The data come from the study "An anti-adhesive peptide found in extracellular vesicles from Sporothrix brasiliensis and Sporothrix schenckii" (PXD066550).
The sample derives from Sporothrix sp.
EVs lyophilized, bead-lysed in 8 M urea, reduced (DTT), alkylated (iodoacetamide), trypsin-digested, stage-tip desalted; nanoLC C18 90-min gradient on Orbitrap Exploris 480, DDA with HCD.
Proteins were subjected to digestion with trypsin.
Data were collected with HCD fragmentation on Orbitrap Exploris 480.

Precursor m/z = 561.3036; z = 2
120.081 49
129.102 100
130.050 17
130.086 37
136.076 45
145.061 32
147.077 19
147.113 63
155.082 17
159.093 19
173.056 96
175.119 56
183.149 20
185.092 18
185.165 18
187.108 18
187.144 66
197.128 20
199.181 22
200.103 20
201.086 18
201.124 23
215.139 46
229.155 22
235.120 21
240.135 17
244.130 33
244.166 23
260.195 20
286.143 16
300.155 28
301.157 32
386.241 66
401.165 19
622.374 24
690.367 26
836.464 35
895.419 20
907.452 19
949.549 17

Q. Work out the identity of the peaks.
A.
mz,ion
147.113,y1 +K
386.241,y4 +PAA
622.374,y6 +VH
836.464,y8 +DV
949.549,y9 +L
173.056,b1 +[Carbamyl]-E
286.143,b2 +L
401.165,b3 +D
129.102,y1-H2O
130.086,y1-NH3
201.124,y2-NH3
145.061,a1
240.135,int. PAA

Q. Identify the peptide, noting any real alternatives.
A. [Carbamyl]-ELDVVHPAAK, probability 90%

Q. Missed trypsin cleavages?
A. Zero.

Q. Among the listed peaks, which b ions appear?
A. b1, b2 and b3.

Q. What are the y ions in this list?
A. y1, y4, y6, y8 and y9.

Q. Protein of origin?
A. T-complex protein 1 subunit theta (CCT8, A0ABP0BWP0, Sporothrix eucalyptigena), residues 74 to 83; number of other genes with the same peptide: 1.